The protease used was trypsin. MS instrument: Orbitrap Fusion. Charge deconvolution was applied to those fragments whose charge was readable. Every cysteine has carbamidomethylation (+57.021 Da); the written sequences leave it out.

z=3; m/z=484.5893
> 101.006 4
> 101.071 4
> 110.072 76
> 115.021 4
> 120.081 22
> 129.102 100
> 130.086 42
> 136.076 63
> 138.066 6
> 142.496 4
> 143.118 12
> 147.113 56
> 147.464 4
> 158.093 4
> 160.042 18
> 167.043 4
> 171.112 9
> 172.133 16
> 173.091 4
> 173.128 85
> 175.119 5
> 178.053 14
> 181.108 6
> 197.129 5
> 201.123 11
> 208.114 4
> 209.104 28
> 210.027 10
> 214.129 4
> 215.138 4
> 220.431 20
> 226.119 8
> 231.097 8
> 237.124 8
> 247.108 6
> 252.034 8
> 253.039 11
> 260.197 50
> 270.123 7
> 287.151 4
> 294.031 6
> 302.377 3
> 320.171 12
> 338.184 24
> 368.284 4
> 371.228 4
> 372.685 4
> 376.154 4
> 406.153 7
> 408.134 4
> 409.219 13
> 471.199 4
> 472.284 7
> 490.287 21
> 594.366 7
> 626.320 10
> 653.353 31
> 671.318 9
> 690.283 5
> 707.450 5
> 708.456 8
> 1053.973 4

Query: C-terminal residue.
K = lysine.

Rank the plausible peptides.
SLHAFDKYTELK, 99%

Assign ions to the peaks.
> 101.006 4 ?
> 101.071 4 ?
> 110.072 76 imm. H
> 115.021 4 ?
> 120.081 22 imm. F
> 129.102 100 y1-H2O+
> 130.086 42 y1-NH3+
> 136.076 63 imm. Y
> 138.066 6 ?
> 142.496 4 ?
> 143.118 12 ?
> 147.113 56 y1+
> 147.464 4 ?
> 158.093 4 ?
> 160.042 18 ?
> 167.043 4 ?
> 171.112 9 ?
> 172.133 16 ?
> 173.091 4 ?
> 173.128 85 a2+
> 175.119 5 ?
> 178.053 14 ?
> 181.108 6 HA-CO internal
> 197.129 5 ?
> 201.123 11 b2+
> 208.114 4 ?
> 209.104 28 HA internal
> 210.027 10 ?
> 214.129 4 ?
> 215.138 4 ?
> 220.431 20 ?
> 226.119 8 ?
> 231.097 8 TE internal
> 237.124 8 ?
> 247.108 6 ?
> 252.034 8 ?
> 253.039 11 ?
> 260.197 50 y2+
> 270.123 7 ?
> 287.151 4 ?
> 294.031 6 ?
> 302.377 3 ?
> 320.171 12 b3-H2O+
> 338.184 24 b3+
> 368.284 4 ?
> 371.228 4 y3-H2O+
> 372.685 4 ?
> 376.154 4 ?
> 406.153 7 ?
> 408.134 4 ?
> 409.219 13 b4+
> 471.199 4 HAFD internal
> 472.284 7 ?
> 490.287 21 y4+
> 594.366 7 ?
> 626.320 10 y10++
> 653.353 31 y5+
> 671.318 9 b6+
> 690.283 5 ?
> 707.450 5 ?
> 708.456 8 ?
> 1053.973 4 ?

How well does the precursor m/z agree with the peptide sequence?
Error in ppm: +0.3 (calculated m/z 484.5892).

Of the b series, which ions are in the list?
b2, b3, b4 and b6.

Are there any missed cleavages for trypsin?
Missed sites: 1, after K7.

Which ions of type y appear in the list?
y1, y2, y4, y5 and y10.